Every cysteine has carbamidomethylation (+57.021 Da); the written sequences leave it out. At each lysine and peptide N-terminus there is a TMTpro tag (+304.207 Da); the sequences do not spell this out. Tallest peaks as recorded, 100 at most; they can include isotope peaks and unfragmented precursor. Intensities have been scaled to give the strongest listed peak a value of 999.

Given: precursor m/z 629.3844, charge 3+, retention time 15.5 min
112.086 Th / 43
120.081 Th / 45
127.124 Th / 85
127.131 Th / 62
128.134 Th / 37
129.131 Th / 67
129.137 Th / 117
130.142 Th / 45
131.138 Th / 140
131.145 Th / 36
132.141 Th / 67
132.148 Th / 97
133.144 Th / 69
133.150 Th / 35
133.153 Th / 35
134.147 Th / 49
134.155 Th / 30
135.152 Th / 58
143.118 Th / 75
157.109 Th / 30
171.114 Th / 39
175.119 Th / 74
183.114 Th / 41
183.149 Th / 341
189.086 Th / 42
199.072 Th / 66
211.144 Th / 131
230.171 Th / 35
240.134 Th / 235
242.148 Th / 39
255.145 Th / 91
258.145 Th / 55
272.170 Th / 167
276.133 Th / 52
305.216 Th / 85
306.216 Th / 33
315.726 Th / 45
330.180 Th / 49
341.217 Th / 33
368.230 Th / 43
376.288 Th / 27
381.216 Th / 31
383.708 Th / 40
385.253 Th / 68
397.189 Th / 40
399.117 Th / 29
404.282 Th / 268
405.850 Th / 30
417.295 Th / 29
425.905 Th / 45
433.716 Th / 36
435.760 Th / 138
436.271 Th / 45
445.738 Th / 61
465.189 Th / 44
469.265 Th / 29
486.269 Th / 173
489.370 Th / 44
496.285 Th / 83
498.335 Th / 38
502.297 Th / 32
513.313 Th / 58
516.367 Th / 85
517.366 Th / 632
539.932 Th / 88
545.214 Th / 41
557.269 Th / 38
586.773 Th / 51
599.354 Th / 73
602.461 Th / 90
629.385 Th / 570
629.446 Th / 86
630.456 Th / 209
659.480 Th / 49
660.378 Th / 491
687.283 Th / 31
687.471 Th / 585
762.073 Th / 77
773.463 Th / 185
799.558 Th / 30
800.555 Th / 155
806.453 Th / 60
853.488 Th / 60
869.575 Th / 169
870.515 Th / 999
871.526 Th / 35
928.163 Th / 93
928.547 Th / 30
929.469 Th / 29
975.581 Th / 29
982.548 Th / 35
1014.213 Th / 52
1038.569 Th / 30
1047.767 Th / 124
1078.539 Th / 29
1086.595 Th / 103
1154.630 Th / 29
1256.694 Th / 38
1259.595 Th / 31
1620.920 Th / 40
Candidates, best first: {"VLLGLSEPIFQLPR": "99%"}
PTMs: only the fixed ones
Chemical formula: C83[13C]7H149N19[15N]2O22
Theoretical neutral mass: 1885.1362 Da
Explained intensity: 79%
Cleavages seen: 12 of 13
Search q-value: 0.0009
Source protein: Mitofusin-1 (MFN1, Q8IWA4)
Position in protein: 544-557
Organism: Homo sapiens
Measured neutral mass: 1885.131 Da
Stretches of unproven order: S6-E7
Peak assignments:
- 870.515: y7
- 517.366: b2
- 687.471: b4
- 629.385: precursor+++
- 660.378: y5
- 183.149: int PI-CO
- 404.282: b1
- 240.134: int GLS-H2O
- 773.463: y6
- 486.269: int PIFQ
- 869.575: b6-H2O
- 272.170: y2
- 800.555: b5
- 131.138: reporter
- 435.760: y7++
- 211.144: int PI
- 129.137: reporter
- 1086.595: y9
- 132.148: reporter
- 255.145: y2-NH3
- 602.461: a3
- 305.216: intact tag
- 127.124: reporter
- 496.285: y4-NH3
- 143.118: int LG-CO
- 175.119: y1
- 599.354: int PIFQL
- 133.144: reporter
- 385.253: y3
- 132.141: reporter
- 129.131: reporter
- 127.131: reporter
- 853.488: y7-NH3
- 135.152: reporter
- 513.313: y4
- 258.145: int GLS
- 276.133: int FQ
- 659.480: a4
- 134.147: reporter
- 130.142: reporter
- 120.081: immonium F
- 489.370: a2
- 368.230: y3-NH3
- 112.086: immonium R-NH3
- 242.148: int QL
- 171.114: int LG
- 1256.694: y11
- 128.134: reporter
- 131.145: reporter
- 982.548: y8-NH3
- 133.150: reporter
- 133.153: reporter
- 871.526: y7 13C
- 306.216: intact tag 13C
- 502.297: int IFQL
- 157.109: y1-H2O
- 134.155: reporter
- 376.288: a1

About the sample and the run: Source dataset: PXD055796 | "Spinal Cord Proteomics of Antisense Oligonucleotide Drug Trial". Sample species: Homo sapiens. Post-mortem spinal cord tissue from C9orf72 ALS patients treated with the antisense oligonucleotide BIIB078, untreated C9orf72 ALS cases and controls was profiled by global proteomics to assess target engagement and proteome changes. Samples were TMT-multiplexed in two batches, each fractionated offline by high-pH reversed-phase chromatography. Recorded for this sample: run type: fraction series; material: spinal cord tissue; extract: high-pH reversed-phase peptide fraction; fraction: 43. Proteins were cut into peptides with trypsin. Mass spectrometer Orbitrap Astral, fragmentation HCD.